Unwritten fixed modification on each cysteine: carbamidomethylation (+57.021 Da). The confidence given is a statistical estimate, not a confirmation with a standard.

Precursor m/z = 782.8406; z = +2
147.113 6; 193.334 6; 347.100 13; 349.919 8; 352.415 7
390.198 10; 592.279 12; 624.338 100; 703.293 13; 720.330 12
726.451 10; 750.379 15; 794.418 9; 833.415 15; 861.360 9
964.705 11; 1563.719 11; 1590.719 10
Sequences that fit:
  ADCEQQIQMANEK (99%)
PTMs: only the fixed ones; Molecular formula: C61H101N19O25S2; Mass error: +0.6 ppm; Intensity explained: 24%; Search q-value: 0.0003; Protein: FHA domain-containing protein (B9G79_12875, A0A1Z3NAB8); Protein positions: 375-387; Taxon: Bdellovibrio bacteriovorus; Neutral mass: 1563.667 Da
Interpreted peaks:
y1 +K	147.113
y3 +NE	390.198
y5 +MA	592.279
y6 +Q	720.330
y7 +I	833.415
b3 +ADC	347.100

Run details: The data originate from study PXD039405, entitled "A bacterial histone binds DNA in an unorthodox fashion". The sample: organism: Bdellovibrio bacteriovorus; material: cells; extract: whole cell extract; method: Q Exactive, HCD, 120 min gradient. The proteins were cleaved with trypsin. The method of fragmentation was HCD.